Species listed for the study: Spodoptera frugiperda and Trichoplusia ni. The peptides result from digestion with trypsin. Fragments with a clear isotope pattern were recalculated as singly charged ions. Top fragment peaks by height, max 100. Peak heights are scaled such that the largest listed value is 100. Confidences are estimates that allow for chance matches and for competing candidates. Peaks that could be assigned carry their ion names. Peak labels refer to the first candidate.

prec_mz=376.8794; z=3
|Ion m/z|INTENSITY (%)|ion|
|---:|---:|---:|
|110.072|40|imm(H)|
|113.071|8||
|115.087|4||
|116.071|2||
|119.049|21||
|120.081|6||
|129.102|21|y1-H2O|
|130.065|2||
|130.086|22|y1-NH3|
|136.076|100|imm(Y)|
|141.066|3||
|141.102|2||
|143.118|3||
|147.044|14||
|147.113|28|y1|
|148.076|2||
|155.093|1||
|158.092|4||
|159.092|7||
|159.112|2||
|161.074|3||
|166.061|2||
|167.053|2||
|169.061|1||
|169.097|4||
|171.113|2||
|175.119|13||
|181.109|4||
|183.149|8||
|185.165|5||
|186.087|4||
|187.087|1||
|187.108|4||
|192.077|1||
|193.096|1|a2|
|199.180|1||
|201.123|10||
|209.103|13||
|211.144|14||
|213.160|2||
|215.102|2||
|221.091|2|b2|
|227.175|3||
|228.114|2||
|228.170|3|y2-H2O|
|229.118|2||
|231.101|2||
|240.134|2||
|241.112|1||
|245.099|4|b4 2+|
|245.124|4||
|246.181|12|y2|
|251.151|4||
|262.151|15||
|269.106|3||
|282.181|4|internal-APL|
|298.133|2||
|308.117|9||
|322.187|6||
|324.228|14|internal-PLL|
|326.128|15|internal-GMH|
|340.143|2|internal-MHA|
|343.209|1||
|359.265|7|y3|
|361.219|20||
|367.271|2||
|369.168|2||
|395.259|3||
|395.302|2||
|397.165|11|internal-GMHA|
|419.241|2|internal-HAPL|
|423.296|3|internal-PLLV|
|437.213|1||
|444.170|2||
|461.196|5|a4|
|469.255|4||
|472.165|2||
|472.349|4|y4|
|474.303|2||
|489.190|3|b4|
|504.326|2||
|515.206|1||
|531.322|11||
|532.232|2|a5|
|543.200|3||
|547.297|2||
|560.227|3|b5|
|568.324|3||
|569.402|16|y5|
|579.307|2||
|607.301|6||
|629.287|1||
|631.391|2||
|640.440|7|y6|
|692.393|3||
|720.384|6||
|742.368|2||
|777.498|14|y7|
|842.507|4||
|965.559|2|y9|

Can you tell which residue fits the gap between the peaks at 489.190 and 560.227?
The difference is 71.037, which corresponds to alanine (A), residue mass 71.037.

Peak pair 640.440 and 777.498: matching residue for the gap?
For a gap of 137.058, the match is histidine (H), with residue mass 137.059.

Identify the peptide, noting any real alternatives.
YGMHAPLLVK, confident

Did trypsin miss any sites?
No, none.

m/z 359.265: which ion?
m/z 359.265 is identified as y3, representing the last 3 residues (LVK), charge 1+.

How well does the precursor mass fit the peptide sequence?
The theoretical m/z is 376.8793, which gives an error of +0.2 ppm.

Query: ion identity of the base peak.
That peak, m/z 136.076, is imm(Y): the immonium ion of tyrosine.